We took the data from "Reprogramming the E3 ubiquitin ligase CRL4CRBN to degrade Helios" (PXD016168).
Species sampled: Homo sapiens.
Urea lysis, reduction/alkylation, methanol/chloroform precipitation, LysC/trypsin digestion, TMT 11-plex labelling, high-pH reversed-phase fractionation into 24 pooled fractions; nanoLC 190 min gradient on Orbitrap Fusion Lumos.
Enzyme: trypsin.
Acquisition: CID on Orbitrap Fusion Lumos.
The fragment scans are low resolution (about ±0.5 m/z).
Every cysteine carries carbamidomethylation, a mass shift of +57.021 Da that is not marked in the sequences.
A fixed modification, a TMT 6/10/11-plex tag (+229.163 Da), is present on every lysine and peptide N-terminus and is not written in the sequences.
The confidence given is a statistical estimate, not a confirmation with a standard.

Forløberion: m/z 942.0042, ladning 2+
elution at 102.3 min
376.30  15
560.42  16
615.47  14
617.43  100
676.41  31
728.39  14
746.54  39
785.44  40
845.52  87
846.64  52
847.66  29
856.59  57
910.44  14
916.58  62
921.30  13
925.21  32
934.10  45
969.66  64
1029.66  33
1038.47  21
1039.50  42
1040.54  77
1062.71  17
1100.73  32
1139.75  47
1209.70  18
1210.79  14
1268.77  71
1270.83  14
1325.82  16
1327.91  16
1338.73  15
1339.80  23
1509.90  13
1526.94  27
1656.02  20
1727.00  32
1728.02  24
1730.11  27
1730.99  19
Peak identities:
mz,ion
845.52,y6
846.64,y6 iso1
1038.47,b7
376.30,y1
Possible identities:
- CGVEFSEPSLATK	60%
Neutral mass: 1881.994 Da